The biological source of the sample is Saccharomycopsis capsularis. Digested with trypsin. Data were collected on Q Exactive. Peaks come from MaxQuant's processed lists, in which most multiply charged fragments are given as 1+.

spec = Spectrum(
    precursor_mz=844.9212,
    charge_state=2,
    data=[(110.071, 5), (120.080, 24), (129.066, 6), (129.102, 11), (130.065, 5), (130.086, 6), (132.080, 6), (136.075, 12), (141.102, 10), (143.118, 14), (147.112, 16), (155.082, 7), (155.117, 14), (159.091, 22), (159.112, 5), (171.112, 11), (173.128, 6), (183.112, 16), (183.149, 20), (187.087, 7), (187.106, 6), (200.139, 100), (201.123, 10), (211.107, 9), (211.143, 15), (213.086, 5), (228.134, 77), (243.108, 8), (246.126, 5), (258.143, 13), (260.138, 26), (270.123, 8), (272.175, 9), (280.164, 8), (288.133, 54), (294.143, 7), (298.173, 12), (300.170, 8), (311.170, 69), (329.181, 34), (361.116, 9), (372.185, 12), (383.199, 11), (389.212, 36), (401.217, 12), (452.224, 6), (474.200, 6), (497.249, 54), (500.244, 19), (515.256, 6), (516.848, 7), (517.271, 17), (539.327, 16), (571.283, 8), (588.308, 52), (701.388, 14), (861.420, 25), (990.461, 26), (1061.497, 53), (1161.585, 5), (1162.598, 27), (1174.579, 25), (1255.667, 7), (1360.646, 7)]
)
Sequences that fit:
1) NITWLAEC[Carbamidomethyl]IAQNQK, 0.99
PTMs: carbamidomethylation on C8
Chemical formula: C73H117N21O23S
Explained intensity: 73%
Cleavages seen: 11 of 13
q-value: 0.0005
Observed mass: 1687.828 Da
Residues whose order the peaks leave open: N1-I2, N12-Q13
Peak annotations: 147.112 is y(1), 389.212 is y(3), 517.271 is y(4), 588.308 is y(5), 701.388 is y(6), 861.420 is y(7), 990.461 is y(8), 1061.497 is y(9), 1174.579 is y(10), 1360.646 is y(11), 228.134 is b(2), 329.181 is b(3), 515.256 is b(4), 129.102 is y(1)-H2O, 130.086 is y(1)-NH3, 258.143 is y(2)-NH3, 372.185 is y(3)-NH3, 500.244 is y(4)-NH3, 571.283 is y(5)-NH3, 211.107 is b(2)-NH3, 311.170 is b(3)-H2O, 497.249 is b(4)-H2O, 200.139 is a(2), 243.108 is internal QN, 260.138 is internal TW-CO, 270.123 is internal TW-H2O, 272.175 is internal WL-CO, 288.133 is internal TW, 300.170 is internal WL, 361.116 is internal AEC[Carbamidomethyl], 401.217 is internal ITW, 474.200 is internal LAEC[Carbamidomethyl], 159.091 is imm(W)